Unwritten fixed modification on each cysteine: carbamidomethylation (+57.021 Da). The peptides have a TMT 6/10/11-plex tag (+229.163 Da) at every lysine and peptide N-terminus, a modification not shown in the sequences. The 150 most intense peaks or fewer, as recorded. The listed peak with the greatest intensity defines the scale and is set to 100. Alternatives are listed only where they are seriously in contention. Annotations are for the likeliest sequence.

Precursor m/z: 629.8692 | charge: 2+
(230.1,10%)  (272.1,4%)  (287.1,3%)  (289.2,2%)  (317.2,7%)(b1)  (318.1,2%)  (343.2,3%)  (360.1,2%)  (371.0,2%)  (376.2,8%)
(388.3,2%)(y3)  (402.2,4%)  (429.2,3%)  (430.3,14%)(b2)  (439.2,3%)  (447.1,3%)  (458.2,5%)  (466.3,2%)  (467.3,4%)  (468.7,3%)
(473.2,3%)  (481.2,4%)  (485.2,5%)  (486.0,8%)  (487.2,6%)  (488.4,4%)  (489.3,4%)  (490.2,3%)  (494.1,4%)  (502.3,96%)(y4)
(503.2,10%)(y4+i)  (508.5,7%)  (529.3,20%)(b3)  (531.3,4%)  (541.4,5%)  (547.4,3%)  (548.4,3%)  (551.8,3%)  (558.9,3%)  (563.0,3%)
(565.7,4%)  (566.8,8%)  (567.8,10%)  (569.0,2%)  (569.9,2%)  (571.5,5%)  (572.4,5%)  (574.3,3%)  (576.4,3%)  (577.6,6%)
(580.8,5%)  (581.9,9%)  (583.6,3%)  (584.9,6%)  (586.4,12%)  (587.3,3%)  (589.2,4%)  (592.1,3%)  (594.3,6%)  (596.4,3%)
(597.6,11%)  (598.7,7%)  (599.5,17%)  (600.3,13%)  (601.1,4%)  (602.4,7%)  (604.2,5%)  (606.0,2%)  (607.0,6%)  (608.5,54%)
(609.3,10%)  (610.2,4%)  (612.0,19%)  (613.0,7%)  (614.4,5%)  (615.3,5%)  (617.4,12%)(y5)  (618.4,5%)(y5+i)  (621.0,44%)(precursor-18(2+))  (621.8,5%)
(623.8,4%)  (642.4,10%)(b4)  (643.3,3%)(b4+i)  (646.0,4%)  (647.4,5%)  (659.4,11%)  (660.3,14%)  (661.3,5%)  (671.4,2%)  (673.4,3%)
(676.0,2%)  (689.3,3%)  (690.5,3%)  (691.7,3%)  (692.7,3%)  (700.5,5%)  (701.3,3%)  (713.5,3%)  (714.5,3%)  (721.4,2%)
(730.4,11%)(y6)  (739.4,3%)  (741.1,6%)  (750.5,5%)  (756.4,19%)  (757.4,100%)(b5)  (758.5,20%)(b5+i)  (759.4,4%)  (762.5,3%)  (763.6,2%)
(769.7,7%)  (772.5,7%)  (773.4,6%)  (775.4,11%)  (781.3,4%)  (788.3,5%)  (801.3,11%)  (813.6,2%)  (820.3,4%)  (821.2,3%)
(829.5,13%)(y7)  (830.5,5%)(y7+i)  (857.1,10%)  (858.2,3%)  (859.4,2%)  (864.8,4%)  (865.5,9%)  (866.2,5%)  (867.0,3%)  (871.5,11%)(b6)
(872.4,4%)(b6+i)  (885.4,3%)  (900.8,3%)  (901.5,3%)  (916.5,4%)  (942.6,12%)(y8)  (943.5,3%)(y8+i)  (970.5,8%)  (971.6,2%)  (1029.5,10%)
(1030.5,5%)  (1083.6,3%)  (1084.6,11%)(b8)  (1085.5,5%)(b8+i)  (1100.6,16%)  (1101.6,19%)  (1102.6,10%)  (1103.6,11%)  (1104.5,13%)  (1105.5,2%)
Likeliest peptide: SLVLDNVNR, probability 99%
Modifications: only the fixed ones; Molecular formula: C51[13C]4H96N15[15N]O17; Monoisotopic mass: 1257.7244 Da; Share of listed intensity explained: 36%; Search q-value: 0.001

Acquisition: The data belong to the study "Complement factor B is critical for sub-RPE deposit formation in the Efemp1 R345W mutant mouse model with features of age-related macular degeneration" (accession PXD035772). Sample from Mus musculus. Proteins were proteolysed with trypsin. Acquisition: CID on Orbitrap Fusion Lumos. The fragment scans are low resolution (about ±0.5 m/z).